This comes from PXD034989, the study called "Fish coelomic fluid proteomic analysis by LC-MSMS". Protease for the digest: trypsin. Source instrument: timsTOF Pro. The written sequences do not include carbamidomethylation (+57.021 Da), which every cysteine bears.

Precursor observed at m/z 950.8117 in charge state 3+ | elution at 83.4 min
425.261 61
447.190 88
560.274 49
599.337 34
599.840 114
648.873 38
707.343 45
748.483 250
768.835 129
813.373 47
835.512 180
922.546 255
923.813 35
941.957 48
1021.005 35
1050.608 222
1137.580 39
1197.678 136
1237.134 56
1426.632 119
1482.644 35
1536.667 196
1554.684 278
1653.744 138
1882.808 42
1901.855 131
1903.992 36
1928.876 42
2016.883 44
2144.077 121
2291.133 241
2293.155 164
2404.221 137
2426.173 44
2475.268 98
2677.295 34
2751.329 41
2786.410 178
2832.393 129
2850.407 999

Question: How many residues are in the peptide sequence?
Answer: Its length is 24 residues.

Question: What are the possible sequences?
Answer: VEM(+15.99)ALFTDHTYTEVFQSSPLIHLR
ID confidence: 99%

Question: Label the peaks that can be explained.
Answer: y3 = 425.26; b4 = 447.19; b5 = 560.27; y10^2 = 599.34; y11^2 = 648.87; b6 = 707.34; y6 = 748.48; b13-H2O^2 = 768.84; y7 = 835.51; y8 = 922.55; y9 = 1050.61; y10 = 1197.68; b13-H2O = 1536.67; b13 = 1554.68; b14 = 1653.74; b16 = 1928.88; y18 = 2144.08; y19 = 2291.13; y20 = 2404.22; b21 = 2426.17; y21 = 2475.27; y23 = 2751.33; precursor = 2850.41

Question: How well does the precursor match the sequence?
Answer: Theory gives m/z 950.8092; the error is then +2.6 ppm.

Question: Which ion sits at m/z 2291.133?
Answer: The signal at m/z 2291.133 is annotated y19: the last 19 residues (FTDHTYTEVFQSSPLIHLR), charge 1+.

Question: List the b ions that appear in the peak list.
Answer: b4, b5, b6, b13, b14, b16 and b21.

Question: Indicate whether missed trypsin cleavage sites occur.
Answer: No missed cleavages.